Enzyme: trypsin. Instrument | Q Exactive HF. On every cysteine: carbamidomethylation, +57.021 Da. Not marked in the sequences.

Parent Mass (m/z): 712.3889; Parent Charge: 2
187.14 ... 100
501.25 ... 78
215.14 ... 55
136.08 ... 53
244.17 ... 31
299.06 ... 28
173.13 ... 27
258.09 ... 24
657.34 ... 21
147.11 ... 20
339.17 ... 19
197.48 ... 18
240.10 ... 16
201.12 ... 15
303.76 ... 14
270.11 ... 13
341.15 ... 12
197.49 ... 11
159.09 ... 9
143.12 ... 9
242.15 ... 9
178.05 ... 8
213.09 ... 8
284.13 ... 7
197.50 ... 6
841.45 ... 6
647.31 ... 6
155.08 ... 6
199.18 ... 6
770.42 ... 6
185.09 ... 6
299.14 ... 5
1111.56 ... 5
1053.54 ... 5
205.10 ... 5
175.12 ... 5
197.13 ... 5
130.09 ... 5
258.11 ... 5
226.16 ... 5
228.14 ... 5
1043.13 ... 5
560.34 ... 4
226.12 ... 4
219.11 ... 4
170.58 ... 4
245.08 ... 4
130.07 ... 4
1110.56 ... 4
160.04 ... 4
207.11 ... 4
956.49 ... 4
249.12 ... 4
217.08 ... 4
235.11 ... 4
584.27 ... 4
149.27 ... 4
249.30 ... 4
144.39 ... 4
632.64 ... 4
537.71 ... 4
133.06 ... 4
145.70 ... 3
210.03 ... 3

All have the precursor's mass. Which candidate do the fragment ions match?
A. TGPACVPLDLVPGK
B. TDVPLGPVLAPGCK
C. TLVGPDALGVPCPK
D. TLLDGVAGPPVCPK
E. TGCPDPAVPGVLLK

Option C, TLVGPDALGVPCPK.

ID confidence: 99%
What each peak is:
* 147.11 = y1
* 244.17 = y2
* 501.25 = y4
* 657.34 = y6
* 770.42 = y7
* 841.45 = y8
* 956.49 = y9
* 1053.54 = y10
* 1110.56 = y11
* 215.14 = b2
* 130.09 = y1-NH3
* 226.16 = y2-H2O
* 197.13 = b2-H2O
* 187.14 = a2
* 155.08 = internal-GP
* 185.09 = internal-PD-CO
* 213.09 = internal-PD
* 242.15 = internal-ALG
* 258.09 = internal-PC
* 270.11 = internal-GPD
* 284.13 = internal-PDA
* 341.15 = internal-GPDA
* 1111.56 = y11 13C